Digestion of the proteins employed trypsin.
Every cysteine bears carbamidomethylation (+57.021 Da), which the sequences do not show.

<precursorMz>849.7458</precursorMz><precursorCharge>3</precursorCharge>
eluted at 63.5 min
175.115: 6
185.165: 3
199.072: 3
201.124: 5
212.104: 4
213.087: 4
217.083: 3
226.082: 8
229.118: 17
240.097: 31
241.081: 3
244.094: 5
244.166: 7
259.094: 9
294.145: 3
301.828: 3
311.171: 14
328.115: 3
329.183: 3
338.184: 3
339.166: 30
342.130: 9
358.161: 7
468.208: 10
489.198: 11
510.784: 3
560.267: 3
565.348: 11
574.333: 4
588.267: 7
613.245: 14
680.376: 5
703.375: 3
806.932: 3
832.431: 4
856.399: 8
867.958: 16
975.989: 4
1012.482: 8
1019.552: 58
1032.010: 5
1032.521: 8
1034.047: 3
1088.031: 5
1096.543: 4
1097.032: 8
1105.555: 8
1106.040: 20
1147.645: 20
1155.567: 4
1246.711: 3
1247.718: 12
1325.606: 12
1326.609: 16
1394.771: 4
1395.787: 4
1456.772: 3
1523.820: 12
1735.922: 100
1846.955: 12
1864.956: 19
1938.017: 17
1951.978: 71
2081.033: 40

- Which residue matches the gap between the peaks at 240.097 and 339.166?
  A difference of 99.069 is observed; it matches valine (V), residue mass 99.068.

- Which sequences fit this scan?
  [Gln->pyro-Glu]-QQVEESEPDEFVKPLEDKVYR [99%]

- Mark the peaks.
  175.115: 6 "?"
185.165: 3 "?"
199.072: 3 "?"
201.124: 5 "?"
212.104: 4 "a2"
213.087: 4 "?"
217.083: 3 "?"
226.082: 8 "?"
229.118: 17 "?"
240.097: 31 "b2"
241.081: 3 "?"
244.094: 5 "?"
244.166: 7 "?"
259.094: 9 "?"
294.145: 3 "?"
301.828: 3 "?"
311.171: 14 "a3"
328.115: 3 "?"
329.183: 3 "?"
338.184: 3 "y2"
339.166: 30 "b3"
342.130: 9 "internal EPD"
358.161: 7 "internal VEE"
468.208: 10 "b4"
489.198: 11 "internal PDEF"
510.784: 3 "?"
560.267: 3 "?"
565.348: 11 "y4"
574.333: 4 "y9^2+"
588.267: 7 "internal PDEFV"
613.245: 14 "?"
680.376: 5 "y5"
703.375: 3 "?"
806.932: 3 "?"
832.431: 4 "?"
856.399: 8 "?"
867.958: 16 "y14^2+"
975.989: 4 "y16^2+"
1012.482: 8 "?"
1019.552: 58 "y8"
1032.010: 5 "y17-NH3^2+"
1032.521: 8 "y17-NH3^2+ iso1"
1034.047: 3 "?"
1088.031: 5 "?"
1096.543: 4 "?"
1097.032: 8 "b19-NH3^2+"
1105.555: 8 "?"
1106.040: 20 "?"
1147.645: 20 "y9"
1155.567: 4 "?"
1246.711: 3 "y10"
1247.718: 12 "?"
1325.606: 12 "?"
1326.609: 16 "?"
1394.771: 4 "?"
1395.787: 4 "?"
1456.772: 3 "?"
1523.820: 12 "?"
1735.922: 100 "?"
1846.955: 12 "?"
1864.956: 19 "?"
1938.017: 17 "?"
1951.978: 71 "?"
2081.033: 40 "?"

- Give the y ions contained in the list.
  y2, y4, y5, y8, y9, y10, y14 and y16.

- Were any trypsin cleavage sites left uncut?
  1 left uncut: after K18.